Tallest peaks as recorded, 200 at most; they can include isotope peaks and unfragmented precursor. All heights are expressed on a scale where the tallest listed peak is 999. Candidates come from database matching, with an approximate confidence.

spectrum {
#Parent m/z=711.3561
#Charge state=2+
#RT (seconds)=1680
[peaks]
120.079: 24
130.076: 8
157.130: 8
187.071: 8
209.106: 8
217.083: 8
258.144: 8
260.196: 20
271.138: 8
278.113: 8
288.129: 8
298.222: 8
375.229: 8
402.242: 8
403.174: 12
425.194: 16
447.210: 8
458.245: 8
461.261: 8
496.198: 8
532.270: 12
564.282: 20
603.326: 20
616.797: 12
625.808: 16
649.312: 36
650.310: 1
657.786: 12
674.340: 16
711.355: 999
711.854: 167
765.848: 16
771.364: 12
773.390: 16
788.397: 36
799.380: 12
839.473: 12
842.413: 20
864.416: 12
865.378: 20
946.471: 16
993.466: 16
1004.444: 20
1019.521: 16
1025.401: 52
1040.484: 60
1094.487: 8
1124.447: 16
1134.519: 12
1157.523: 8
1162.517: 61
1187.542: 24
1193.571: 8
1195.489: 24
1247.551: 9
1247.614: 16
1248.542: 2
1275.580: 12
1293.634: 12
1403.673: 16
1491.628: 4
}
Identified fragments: 120.08 is imm(F), 260.20 is y2, 403.17 is b3, 649.31 is b5, 650.31 is b5 isotope, 711.36 is precursor 2+, 711.85 is precursor 2+ isotope, 773.39 is y7, 1004.44 is b8, 1019.52 is y9, 1134.52 is a10, 1162.52 is b10, 1247.61 is y11-H2O, 1275.58 is b11
Proposed peptide: RMDFVPEESAIK (90%)
Elemental formula: C62H100N16O20S
Precursor mass error: -3.1 ppm
Share of listed intensity explained: 68%
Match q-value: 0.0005

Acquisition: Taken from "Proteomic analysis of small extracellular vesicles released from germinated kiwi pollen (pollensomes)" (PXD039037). This sample is of Actinidia chinensis origin. Recorded for this sample: material: extracellular vesicles from pollen; treatment: germinated pollen; medium: germination medium (10% sucrose, boric acid, calcium nitrate). The proteins were cleaved with trypsin. Mass spectrometer used: TripleTOF 6600.